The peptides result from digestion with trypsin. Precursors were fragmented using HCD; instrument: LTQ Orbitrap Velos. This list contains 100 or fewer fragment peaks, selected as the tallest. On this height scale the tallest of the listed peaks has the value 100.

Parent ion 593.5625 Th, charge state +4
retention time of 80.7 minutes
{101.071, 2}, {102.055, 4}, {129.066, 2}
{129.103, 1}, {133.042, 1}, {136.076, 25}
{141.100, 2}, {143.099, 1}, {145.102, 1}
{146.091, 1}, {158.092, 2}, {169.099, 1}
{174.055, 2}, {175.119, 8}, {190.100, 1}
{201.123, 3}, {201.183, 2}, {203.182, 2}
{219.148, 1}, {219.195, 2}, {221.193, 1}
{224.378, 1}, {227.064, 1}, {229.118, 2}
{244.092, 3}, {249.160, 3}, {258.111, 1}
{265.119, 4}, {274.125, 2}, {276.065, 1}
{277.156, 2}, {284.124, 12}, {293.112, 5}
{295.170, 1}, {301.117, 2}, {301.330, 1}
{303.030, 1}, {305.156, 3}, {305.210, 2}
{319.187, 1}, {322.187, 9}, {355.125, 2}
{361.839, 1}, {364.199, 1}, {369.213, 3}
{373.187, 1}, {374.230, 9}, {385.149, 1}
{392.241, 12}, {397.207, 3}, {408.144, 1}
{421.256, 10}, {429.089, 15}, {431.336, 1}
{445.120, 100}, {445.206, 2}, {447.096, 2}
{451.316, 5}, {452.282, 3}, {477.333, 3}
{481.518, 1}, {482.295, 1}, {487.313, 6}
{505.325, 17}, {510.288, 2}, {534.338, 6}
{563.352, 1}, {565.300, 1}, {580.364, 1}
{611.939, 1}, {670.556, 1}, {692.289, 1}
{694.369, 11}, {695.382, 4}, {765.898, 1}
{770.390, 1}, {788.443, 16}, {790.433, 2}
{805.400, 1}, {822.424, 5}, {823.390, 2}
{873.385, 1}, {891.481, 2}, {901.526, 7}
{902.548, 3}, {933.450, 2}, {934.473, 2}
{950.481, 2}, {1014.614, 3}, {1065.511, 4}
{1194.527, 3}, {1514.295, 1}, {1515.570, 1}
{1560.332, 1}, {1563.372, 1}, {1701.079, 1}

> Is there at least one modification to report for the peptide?
Yes. What should be reported: an iTRAQ 8-plex tag on the N-terminus and carbamidomethylation on C13.

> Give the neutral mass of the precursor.
2370.221 Da, calculated as (m/z − 1.00728) × 4.

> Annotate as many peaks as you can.
175.119: y_1 +R, 322.187: y_2 +F, 421.256: y_3 +V, 534.338: y_4 +L, 694.369: y_5 +C(cam), 822.424: y_6 +Q, 950.481: y_7 +Q, 1065.511: y_8 +D, 392.241: b_1 +(itraq8)-S, 505.325: b_2 +L, 788.443: b_5 +PAD, 901.526: b_6 +I, 1014.614: b_7 +L, 158.092: y_1-NH3, 305.156: y_2-NH3, 805.400: y_6-NH3, 933.450: y_7-NH3, 487.313: b_2-H2O, 477.333: a_2, 284.124: int PAD, 373.187: int C(cam)LV, 397.207: int LPAD, 408.144: int YED, 510.288: int PADIL, 101.071: imm. Q, 102.055: imm. E, 133.042: imm. C(cam), 136.076: imm. Y, 305.210: tag ion, 695.382: y_5 isotope

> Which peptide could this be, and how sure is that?
1) (itraq8)-SLPADILYEDQQC(cam)LVFR, probability 99%